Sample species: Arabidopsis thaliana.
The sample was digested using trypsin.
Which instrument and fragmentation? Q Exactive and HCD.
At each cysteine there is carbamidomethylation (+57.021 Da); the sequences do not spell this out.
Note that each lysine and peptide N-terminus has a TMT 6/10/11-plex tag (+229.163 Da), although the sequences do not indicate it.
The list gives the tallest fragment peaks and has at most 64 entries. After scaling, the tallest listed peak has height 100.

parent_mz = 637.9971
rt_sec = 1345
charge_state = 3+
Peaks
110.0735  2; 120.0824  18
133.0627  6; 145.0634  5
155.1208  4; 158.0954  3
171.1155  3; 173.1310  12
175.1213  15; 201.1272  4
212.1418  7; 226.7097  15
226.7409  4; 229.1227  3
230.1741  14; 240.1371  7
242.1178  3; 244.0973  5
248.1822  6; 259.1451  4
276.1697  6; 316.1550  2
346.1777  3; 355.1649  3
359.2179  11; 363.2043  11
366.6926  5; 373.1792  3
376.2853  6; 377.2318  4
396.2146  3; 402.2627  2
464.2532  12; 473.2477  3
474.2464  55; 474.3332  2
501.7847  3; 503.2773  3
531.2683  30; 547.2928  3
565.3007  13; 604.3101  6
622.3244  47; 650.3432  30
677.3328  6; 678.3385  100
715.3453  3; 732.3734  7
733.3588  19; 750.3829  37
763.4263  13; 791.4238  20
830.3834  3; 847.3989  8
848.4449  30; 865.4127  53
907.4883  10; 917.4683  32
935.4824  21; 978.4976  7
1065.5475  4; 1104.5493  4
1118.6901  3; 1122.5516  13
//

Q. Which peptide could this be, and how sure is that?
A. ENGFIGSIDQGTTSTR - 0.99

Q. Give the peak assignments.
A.
- 120.0824: imm F
- 145.0634: int GS
- 158.0954: y1-NH3+
- 171.1155: int IG
- 173.1310: int SI-CO
- 175.1213: y1+
- 201.1272: int SI
- 229.1227: int ID
- 230.1741: intact tag
- 244.0973: int DQ
- 259.1451: y2-NH3+
- 276.1697: y2+
- 316.1550: int SID
- 346.1777: y3-NH3+
- 359.2179: b1+
- 363.2043: y3+
- 366.6926: y7-H2O++
- 373.1792: int GSID
- 464.2532: y4+
- 547.2928: y5-H2O+
- 565.3007: y5+
- 604.3101: y6-H2O+
- 622.3244: y6+
- 732.3734: y7-H2O+
- 733.3588: y7-NH3+
- 750.3829: y7+
- 847.3989: y8-H2O+
- 865.4127: y8+
- 917.4683: b7-NH3+
- 978.4976: y9+
- 1104.5493: y11-H2O+
- 1122.5516: y11+

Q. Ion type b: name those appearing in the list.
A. b1.

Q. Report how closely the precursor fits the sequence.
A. The m/z calculates to 637.9918, so the error is +8.3 ppm.

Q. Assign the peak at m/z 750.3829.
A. m/z 750.3829 is labelled y7+, which refers to the last 7 residues (QGTTSTR), charge 1+.